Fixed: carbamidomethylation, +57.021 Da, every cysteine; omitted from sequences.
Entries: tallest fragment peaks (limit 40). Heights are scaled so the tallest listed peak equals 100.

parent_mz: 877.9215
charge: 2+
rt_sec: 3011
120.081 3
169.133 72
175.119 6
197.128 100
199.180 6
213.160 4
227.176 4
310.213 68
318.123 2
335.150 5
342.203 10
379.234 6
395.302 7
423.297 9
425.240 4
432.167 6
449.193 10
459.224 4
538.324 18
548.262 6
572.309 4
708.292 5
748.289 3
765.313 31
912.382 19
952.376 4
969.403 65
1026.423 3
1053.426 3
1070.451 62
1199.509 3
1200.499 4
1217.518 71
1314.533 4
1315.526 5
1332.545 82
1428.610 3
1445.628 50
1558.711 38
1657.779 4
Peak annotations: 120.081 is F immonium | 169.133 is a2 | 175.119 is y1 | 197.128 is b2 | 199.180 is internal LL-CO | 213.160 is internal VL | 227.176 is internal LL | 310.213 is b3 | 318.123 is y2-NH3 | 335.150 is y2 | 342.203 is internal LLD | 395.302 is a4 | 423.297 is b4 | 432.167 is y3-NH3 | 449.193 is y3 | 538.324 is b5 | 548.262 is y4 | 708.292 is y5 | 748.289 is y6-NH3 | 765.313 is y6 | 912.382 is y7 | 952.376 is y8-NH3 | 969.403 is y8 | 1053.426 is y9-NH3 | 1070.451 is y9 | 1199.509 is y10-H2O | 1200.499 is y10-NH3 | 1217.518 is y10 | 1314.533 is y11-H2O | 1315.526 is y11-NH3 | 1332.545 is y11 | 1428.610 is y12-NH3 | 1445.628 is y12 | 1558.711 is y13 | 1657.779 is y14
Peptide: PVLLDFTGFGCVNCR, 0.99
Formula: C77H119N21O22S2
Calculated mass: 1753.8280 Da
Precursor error: +0.3 ppm
Bonds covered: 14 of 14
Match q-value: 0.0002
Precursor neutral mass: 1753.828 Da
Residues whose order the peaks leave open: none

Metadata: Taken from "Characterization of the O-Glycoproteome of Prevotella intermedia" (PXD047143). Taxonomy: Prevotella intermedia ATCC 25611 = DSM 20706. Recorded for this sample: strain: ATCC 25611. Digestion: trypsin. Run on Orbitrap Fusion Lumos.